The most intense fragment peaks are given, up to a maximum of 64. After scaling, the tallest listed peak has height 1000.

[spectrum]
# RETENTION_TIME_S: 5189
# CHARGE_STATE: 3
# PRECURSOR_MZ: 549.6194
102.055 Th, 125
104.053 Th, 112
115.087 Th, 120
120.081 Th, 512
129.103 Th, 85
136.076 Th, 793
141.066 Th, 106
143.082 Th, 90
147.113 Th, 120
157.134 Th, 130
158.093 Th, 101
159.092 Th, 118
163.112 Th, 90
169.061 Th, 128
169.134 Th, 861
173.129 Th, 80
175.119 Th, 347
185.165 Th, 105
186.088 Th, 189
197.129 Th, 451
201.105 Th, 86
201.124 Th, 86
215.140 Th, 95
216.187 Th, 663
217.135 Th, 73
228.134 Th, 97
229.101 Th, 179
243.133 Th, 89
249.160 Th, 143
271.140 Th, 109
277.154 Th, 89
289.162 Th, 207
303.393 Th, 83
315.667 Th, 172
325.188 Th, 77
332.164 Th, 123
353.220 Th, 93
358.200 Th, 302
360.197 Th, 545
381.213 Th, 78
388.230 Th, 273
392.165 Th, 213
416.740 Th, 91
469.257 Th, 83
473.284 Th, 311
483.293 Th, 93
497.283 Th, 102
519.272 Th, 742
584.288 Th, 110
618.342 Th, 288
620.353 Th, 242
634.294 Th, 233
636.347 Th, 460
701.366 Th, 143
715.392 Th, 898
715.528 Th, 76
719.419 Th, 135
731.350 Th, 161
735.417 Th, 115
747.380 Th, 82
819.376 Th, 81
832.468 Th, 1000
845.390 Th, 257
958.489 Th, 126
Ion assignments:
- y7, 715.392
- Y immonium, 136.076
- y5, 519.272
- y1, 175.119
- y7^2, 358.200
- y6, 618.342
- y4, 388.230
- internal PMYLE, 634.294
- internal PMY, 392.165
- b2, 186.088
- b2-NH3, 169.061
- E immonium, 102.055
- M immonium, 104.053
- a2, 158.093
- internal PMYLEL, 747.380
- b7, 819.376
Best match: ANPMYLELPVMAAAR, probability 0.99
Modified residues: none
Monoisotopic mass: 1645.8320 Da
Error: +2.6 ppm
Share of listed intensity explained: 34%
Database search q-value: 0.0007
Order not shown by the fragments: A1-N2, P3-E7
Probably co-isolated: VNGVLM[+15.9949]ALPVYLAGGR, charge 3, m/z 549.31; its peaks: b3 271.140, y3 289.162, y4 360.197, y5 473.284, b5 483.293, y6 636.347, b7 701.366, y7 735.417, y8 832.468

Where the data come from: Protease for the digest: trypsin. Fragmentation technique: HCD.